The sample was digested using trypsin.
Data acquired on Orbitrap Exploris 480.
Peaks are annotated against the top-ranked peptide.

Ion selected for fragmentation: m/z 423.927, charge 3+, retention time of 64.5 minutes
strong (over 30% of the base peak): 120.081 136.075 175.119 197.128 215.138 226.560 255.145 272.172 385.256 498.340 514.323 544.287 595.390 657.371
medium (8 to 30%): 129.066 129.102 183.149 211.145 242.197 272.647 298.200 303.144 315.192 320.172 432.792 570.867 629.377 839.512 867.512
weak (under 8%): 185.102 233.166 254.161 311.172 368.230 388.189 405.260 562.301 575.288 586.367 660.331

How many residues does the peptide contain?
Number of residues: 10.

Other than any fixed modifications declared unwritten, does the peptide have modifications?
No, nothing to report.

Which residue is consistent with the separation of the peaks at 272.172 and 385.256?
The step is 113.084; leucine or isoleucine (L/I) has residue mass 113.084 and matches it.

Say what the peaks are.
y1+ = 175.119 | y2+ = 272.172 | y3+ = 385.256 | y4+ = 498.340 | y5+ = 595.390 | y5++ = 298.200 | y7++ = 432.792 | y8++ = 514.323 | y9++ = 570.867 | b4+ = 562.301 | y2-H2O+ = 254.161 | y2-NH3+ = 255.145 | y3-NH3+ = 368.230 | b3-H2O+ = 388.189 | b4-H2O+ = 544.287 | b4-H2O++ = 272.647 | b5-H2O+ = 657.371 | b7-H2O+ = 867.512 | a2+ = 215.138 | int(IP-CO) = 183.149 | int(IP) = 211.145 | int(YR) = 320.172 | immonium Y = 136.075

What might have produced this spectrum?
EIYRIPIIPR 99%

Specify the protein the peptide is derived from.
Glycosyltransferase (Ferpe_0103, H9U9S2), residues 65 to 74.